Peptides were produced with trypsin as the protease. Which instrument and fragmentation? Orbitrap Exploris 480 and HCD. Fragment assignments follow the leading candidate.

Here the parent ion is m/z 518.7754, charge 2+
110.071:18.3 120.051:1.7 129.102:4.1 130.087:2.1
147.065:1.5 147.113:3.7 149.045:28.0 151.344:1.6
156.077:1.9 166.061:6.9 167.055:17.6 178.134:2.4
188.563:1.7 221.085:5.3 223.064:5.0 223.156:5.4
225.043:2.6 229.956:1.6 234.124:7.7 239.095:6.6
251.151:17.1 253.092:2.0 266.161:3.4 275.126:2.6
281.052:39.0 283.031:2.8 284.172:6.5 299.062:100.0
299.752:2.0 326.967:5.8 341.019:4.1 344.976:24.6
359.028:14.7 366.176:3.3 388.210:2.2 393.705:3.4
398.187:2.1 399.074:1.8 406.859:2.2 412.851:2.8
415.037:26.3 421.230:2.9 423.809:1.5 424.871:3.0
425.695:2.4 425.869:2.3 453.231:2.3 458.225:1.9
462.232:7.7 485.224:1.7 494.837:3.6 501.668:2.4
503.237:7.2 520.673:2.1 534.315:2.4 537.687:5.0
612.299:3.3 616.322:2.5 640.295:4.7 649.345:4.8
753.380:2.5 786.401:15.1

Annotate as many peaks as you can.
147.113 → y1 +K
284.172 → y2 +H
421.230 → y3 +H
534.315 → y4 +I
649.345 → y5 +D
786.401 → y6 +H
393.705 → y6^2+
462.232 → y7^2+ +H
251.151 → b2 +LH
388.210 → b3 +H
503.237 → b4 +D
616.322 → b5 +I
753.380 → b6 +H
129.102 → y1-H2O
130.087 → y1-NH3
266.161 → y2-H2O
453.231 → y7-H2O^2+
485.224 → b4-H2O
223.156 → a2
366.176 → internal HDI
110.071 → immonium H

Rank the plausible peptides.
LHHDIHHK
ID confidence: confident
Not ruled out: none close